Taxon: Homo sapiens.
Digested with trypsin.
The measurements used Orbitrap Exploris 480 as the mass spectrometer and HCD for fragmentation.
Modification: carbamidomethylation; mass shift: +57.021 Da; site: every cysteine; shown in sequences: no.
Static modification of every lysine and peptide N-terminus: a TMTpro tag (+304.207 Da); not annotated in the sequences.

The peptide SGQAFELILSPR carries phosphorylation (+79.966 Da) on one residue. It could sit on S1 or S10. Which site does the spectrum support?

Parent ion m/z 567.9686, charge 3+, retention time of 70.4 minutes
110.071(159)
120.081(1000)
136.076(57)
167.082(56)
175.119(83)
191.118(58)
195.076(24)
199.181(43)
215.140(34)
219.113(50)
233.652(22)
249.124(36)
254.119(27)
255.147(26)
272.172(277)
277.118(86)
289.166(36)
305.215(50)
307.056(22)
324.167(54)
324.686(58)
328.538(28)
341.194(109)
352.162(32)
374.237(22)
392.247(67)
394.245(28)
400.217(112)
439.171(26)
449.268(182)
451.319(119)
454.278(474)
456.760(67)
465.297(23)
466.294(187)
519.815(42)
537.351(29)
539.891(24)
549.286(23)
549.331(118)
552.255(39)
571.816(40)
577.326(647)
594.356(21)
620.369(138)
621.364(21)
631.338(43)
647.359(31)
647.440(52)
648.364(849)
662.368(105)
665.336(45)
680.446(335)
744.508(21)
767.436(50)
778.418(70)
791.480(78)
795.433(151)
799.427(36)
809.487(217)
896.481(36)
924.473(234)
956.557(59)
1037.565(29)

Ion evidence (b3 at 577.326, b4 at 648.364 and b6 at 924.473) fits S10, not S1. The location is S10: SGQAFELILS[Phospho]PR.

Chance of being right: 99%
Matched peaks: 175.119 -> y1, 272.172 -> y2, 439.171 -> y3, 552.255 -> y4, 665.336 -> y5, 778.418 -> y6, 392.247 -> b1, 449.268 -> b2, 577.326 -> b3, 648.364 -> b4, 795.433 -> b5, 924.473 -> b6, 1037.565 -> b7, 255.147 -> y2-NH3, 341.194 -> y3-H3PO4, 454.278 -> y4-H3PO4, 324.167 -> y5-H2O²⁺, 680.446 -> y6-H3PO4, 809.487 -> y7-H3PO4, 956.557 -> y8-H3PO4, 631.338 -> b4-NH3, 549.331 -> a3, 620.369 -> a4, 767.436 -> a5, 896.481 -> a6, 191.118 -> int. AF-CO, 219.113 -> int. AF, 249.124 -> int. FE-CO, 277.118 -> int. FE, 120.081 -> immonium F, 305.215 -> intact tag